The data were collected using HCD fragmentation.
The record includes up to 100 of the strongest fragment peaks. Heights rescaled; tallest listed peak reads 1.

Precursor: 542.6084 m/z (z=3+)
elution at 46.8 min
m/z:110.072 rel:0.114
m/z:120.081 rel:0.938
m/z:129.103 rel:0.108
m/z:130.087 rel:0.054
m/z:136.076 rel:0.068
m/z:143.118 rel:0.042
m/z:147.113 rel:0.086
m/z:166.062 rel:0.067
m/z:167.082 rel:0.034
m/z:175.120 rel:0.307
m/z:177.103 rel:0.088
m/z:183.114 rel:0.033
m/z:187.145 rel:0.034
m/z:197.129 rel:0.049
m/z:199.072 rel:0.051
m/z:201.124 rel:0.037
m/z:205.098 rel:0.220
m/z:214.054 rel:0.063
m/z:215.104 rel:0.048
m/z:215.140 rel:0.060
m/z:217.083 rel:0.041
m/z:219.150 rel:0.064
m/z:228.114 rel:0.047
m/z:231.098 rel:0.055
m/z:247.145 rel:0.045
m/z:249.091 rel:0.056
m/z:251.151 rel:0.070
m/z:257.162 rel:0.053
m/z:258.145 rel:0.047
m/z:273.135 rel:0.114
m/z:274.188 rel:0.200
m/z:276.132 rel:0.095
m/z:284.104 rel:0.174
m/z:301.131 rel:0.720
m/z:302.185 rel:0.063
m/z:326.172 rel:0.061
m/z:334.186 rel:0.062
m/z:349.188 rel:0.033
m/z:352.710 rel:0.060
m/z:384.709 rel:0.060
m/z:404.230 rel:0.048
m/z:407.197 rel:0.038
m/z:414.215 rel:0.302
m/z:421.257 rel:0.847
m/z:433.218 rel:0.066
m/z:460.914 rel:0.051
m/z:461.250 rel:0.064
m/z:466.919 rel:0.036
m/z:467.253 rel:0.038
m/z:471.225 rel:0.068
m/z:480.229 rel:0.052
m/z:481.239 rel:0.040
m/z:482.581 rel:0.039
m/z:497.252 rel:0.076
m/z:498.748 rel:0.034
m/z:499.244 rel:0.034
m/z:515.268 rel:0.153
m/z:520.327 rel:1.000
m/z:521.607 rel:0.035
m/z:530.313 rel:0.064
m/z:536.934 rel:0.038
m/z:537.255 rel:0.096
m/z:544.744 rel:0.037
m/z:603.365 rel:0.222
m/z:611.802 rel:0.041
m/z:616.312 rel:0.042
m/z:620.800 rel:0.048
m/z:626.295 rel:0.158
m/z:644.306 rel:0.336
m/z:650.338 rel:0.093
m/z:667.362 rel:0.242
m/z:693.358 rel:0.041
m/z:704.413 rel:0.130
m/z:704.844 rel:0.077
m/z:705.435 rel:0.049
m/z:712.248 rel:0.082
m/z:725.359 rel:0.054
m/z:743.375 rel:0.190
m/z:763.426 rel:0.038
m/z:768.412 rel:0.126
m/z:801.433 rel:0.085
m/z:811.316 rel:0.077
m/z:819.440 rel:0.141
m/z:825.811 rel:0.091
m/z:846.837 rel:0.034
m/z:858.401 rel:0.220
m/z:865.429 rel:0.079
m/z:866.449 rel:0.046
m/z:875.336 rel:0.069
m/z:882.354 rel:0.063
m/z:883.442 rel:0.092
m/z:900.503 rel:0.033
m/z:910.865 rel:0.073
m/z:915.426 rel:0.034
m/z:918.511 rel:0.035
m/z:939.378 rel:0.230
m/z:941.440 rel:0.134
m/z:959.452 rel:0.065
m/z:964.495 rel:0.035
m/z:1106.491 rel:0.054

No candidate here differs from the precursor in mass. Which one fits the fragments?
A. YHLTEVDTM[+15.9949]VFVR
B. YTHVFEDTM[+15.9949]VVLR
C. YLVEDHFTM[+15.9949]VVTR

A, i.e. YHLTEVDTM[+15.9949]VFVR.

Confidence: 99%
Annotated peaks:
175.120	y1
274.188	y2
421.257	y3
520.327	y4
667.362	y5
334.186	y5++
768.412	y6
384.709	y6++
883.442	y7
301.131	b2
414.215	b3
515.268	b4
644.306	b5
743.375	b6
858.401	b7
959.452	b8
480.229	b8++
1106.491	b9
257.162	y2-NH3
404.230	y3-NH3
603.365	y5-CH4SO
650.338	y5-NH3
302.185	y5-CH4SO++
704.413	y6-CH4SO
352.710	y6-CH4SO++
819.440	y7-CH4SO
865.429	y7-H2O
433.218	y7-H2O++
918.511	y8-CH4SO
964.495	y8-H2O
497.252	b4-H2O
626.295	b5-H2O
725.359	b6-H2O
941.440	b8-H2O
471.225	b8-H2O++
544.744	b9-H2O++
273.135	a2
616.312	a5
536.934	prec-NH3+++
187.145	int. LT-CO
197.129	int. LT-H2O
199.072	int. DT-H2O
215.104	int. VD
215.140	int. LT
217.083	int. DT
219.150	int. VF-CO
231.098	int. TE
247.145	int. VF
249.091	int. TM[+15.9949]
251.151	int. HL
481.239	int. HLTE
110.072	immonium H
120.081	immonium F
136.076	immonium Y